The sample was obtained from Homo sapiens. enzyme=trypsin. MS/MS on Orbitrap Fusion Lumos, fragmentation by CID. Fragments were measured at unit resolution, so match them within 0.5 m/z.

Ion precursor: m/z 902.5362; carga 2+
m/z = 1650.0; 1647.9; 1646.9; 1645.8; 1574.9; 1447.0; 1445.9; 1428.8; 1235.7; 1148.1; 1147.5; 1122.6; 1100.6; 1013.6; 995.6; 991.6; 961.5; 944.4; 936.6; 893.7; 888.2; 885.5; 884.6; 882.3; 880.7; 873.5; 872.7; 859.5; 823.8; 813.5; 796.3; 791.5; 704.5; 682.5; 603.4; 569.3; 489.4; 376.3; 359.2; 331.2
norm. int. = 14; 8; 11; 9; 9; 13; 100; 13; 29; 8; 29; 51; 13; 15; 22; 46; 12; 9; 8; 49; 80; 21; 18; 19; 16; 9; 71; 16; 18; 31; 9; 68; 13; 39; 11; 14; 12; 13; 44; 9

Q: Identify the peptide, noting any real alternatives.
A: (+229.16)-EPLLMSISTNLK(+229.16)
Estimated confidence: 99%
Competing matches: none

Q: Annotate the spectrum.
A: 376.3 -> y1, 489.4 -> y2, 603.4 -> y3, 704.5 -> y4, 791.5 -> y5, 991.6 -> y7, 1122.6 -> y8, 1235.7 -> y9, 1445.9 -> y11, 359.2 -> b1, 569.3 -> b3, 682.5 -> b4, 813.5 -> b5, 1013.6 -> b7, 1100.6 -> b8, 1428.8 -> b11, 995.6 -> b7-H2O, 331.2 -> a1, 893.7 -> precursor-H2O^2, 1447.0 -> y11 M+1